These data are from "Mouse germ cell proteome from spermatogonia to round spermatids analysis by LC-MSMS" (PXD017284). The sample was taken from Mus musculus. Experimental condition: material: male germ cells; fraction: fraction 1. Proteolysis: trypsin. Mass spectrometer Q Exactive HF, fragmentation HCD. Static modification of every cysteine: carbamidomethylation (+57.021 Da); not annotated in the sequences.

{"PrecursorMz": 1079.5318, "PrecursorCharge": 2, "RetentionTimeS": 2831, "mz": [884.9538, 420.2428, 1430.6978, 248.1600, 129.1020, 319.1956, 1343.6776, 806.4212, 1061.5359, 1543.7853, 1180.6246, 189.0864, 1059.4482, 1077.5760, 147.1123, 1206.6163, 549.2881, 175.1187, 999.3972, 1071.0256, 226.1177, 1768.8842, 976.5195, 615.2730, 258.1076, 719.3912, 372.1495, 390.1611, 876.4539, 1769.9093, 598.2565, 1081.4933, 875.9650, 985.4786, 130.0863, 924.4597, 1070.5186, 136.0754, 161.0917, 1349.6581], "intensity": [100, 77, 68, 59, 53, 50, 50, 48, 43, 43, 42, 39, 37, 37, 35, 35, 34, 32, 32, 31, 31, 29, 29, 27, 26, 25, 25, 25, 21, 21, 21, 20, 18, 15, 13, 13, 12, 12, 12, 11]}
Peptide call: TSSNPGALSHETGLSGLETATK
How sure: firm
Close rivals: n/a
Modifications: none | Molecular formula: C89H148N26O36 | Calculated mass: 2157.0550 Da | Precursor error: -2.7 ppm | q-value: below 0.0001 | Measured neutral mass: 2157.049 Da | Order not shown by the fragments: T1-S2, S3-N4, P5-A7, G13-L14, G16-L17
Assigned peaks: 129.1020 = y1-H2O | 130.0863 = y1-NH3 | 147.1123 = y1 | 161.0917 = a2 | 189.0864 = b2 | 226.1177 = int. PGA | 248.1600 = y2 | 258.1076 = b3-H2O | 319.1956 = y3 | 372.1495 = b4-H2O | 390.1611 = b4 | 420.2428 = y4 | 549.2881 = y5 | 615.2730 = b7 | 719.3912 = y7 | 806.4212 = y8 | 884.9538 = y18^2 | 976.5195 = y10 | 985.4786 = y20^2 | 1070.5186 = precursor-H2O^2 | 1071.0256 = precursor-NH3^2 | 1077.5760 = y11 | 1081.4933 = b11 | 1206.6163 = y12 | 1343.6776 = y13 | 1430.6978 = y14 | 1543.7853 = y15 | 1768.8842 = y18